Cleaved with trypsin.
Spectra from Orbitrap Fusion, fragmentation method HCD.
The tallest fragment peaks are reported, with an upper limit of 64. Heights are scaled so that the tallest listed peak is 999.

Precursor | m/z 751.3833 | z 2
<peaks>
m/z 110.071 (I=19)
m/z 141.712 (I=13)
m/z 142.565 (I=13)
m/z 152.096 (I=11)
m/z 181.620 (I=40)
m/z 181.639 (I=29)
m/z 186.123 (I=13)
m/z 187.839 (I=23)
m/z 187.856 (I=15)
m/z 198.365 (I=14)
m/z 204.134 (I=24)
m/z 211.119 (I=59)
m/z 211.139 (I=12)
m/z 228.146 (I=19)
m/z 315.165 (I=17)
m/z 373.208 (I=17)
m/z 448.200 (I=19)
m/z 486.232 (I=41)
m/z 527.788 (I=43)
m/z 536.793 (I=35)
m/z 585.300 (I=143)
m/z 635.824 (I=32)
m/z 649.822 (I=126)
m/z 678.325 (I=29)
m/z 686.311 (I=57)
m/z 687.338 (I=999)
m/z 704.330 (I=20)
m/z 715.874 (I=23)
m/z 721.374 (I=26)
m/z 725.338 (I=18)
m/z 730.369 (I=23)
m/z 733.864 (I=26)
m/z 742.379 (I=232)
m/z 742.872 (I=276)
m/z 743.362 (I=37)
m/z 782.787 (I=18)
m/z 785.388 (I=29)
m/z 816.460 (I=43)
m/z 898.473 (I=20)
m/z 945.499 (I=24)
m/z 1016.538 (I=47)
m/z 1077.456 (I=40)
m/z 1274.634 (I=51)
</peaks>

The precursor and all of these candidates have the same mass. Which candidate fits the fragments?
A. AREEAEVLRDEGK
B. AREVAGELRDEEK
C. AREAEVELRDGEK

A - AREEAEVLRDEGK. Count the b and y ions that match: 16 for A, 4 for B and 10 for C.

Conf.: 0.99
Peak assignments: y(2)-H2O (186.123), y(2) (204.134), b(2)-NH3 (211.119), b(2) (228.146), y(3)-H2O (315.165), y(4) (448.200), b(4) (486.232), b(9)^2 (527.788), b(10)^2 (585.300), b(11)^2 (649.822), b(12)^2 (678.325), b(6) (686.311), y(12)^2 (715.874), precursor-H2O^2 (742.379), precursor-NH3^2 (742.872), b(7) (785.388), y(7) (816.460), b(8) (898.473), y(8) (945.499), y(9) (1016.538), y(11) (1274.634)